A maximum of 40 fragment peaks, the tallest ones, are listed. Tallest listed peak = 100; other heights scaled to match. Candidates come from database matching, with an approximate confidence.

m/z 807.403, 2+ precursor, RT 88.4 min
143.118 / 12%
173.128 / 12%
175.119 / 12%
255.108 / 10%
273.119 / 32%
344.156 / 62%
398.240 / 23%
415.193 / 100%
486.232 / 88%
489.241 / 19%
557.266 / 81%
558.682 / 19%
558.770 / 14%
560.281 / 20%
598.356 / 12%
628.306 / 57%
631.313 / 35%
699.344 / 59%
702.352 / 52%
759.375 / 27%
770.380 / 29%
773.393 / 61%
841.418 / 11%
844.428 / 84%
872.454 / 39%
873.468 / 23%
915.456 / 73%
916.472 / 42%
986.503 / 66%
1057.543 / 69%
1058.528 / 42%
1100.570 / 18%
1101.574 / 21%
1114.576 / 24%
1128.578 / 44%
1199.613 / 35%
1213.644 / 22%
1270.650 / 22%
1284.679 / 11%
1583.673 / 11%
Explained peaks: 175.119: y(1), 255.108: b(3)-H2O, 273.119: b(3), 344.156: b(4), 415.193: b(5), 486.232: b(6), 489.241: y(5), 557.266: b(7), 560.281: y(6), 628.306: b(8), 631.313: y(7), 699.344: b(9), 702.352: y(8), 770.380: b(10), 773.393: y(9), 841.418: b(11), 844.428: y(10), 915.456: y(11), 986.503: y(12), 1057.543: y(13), 1128.578: y(14), 1199.613: y(15), 1270.650: y(16)
First choice: (carb)-GTAAAAAAAAAAAAAGEGAR, probability 99%
Bonds covered: 14 of 19
Protein match: Magnesium transporter NIPA1 (NIPA1, Q7RTP0)
Protein positions: 2-21
Organism: Homo sapiens
Precursor neutral mass: 1612.791 Da

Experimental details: The sample derives from Homo sapiens. Sample conditions: strain: NB4; material: cells; medium: RPMI-1640; method: label-free nanoLC-MS/MS, Q Exactive, Top10 HCD. The digest was prepared with trypsin. Spectra were acquired by HCD fragmentation.